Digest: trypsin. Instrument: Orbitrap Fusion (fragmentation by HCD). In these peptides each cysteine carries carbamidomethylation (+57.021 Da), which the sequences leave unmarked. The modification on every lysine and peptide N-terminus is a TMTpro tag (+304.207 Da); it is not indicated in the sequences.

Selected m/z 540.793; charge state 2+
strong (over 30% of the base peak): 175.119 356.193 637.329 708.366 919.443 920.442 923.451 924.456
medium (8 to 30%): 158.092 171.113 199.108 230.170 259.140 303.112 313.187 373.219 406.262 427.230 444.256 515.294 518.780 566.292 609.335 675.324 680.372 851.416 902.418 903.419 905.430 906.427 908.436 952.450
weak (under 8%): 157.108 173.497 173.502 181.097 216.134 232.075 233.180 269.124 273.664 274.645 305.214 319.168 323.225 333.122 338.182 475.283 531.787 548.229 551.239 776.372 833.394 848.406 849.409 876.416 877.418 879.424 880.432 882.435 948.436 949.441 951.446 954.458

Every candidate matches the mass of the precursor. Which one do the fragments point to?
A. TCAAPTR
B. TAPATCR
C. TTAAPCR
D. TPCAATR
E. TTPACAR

A, TCAAPTR.

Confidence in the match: almost certain, 98%
Assigned peaks: 175.12 y(1), 373.22 y(3), 444.26 y(4), 515.29 y(5), 675.32 y(6), 406.26 b(1), 566.29 b(2), 637.33 b(3), 708.37 b(4), 157.11 y(1)-H2O, 158.09 y(1)-NH3, 259.14 y(2)-NH3, 356.19 y(3)-NH3, 427.23 y(4)-NH3, 609.34 a(3), 680.37 a(4), 531.79 precursor-H2O^2, 303.11 int CAA, 305.21 intact tag